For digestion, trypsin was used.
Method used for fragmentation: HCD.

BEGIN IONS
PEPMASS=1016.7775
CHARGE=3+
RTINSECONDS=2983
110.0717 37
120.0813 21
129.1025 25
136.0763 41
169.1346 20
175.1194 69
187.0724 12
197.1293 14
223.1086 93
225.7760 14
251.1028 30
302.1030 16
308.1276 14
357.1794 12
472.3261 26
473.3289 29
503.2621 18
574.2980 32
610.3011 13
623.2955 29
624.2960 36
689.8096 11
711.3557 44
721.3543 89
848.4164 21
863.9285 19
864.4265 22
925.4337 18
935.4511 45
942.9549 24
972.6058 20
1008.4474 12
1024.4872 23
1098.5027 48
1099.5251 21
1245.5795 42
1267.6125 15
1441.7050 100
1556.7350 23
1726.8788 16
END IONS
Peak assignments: 110.0717 = immonium H, 120.0813 = immonium F, 136.0763 = immonium Y, 169.1346 = int(PV-CO), 175.1194 = y1, 187.0724 = int(GE), 197.1293 = int(PV), 223.1086 = a2, 251.1028 = b2, 308.1276 = b3, 357.1794 = int(AGLD), 503.2621 = y4, 574.2980 = y5, 623.2955 = y10²⁺, 711.3557 = y6, 721.3543 = y12²⁺, 848.4164 = y7, 863.9285 = y15²⁺, 864.4265 = y15²⁺ 13C, 935.4511 = y8, 942.9549 = y17²⁺, 1024.4872 = y18²⁺, 1098.5027 = y9, 1245.5795 = y10, 1441.7050 = y12, 1556.7350 = y13
Peptide matches:
1) SYGEDMGNFYSAGLDPVFYSHHANVDR, 0.99
PTMs: none | Molecular formula: C135H186N36O44S | Monoisotopic mass: 3047.3144 Da | Precursor error: -1.2 ppm | Bonds covered: 15 of 26 | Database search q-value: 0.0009 | Precursor neutral mass: 3047.311 Da | Peptide ends: one end was not made by the enzyme | Order taken from the database: S1-Y2, E4-F9, S11-A12, G13-L14, P16-V17, N24-D26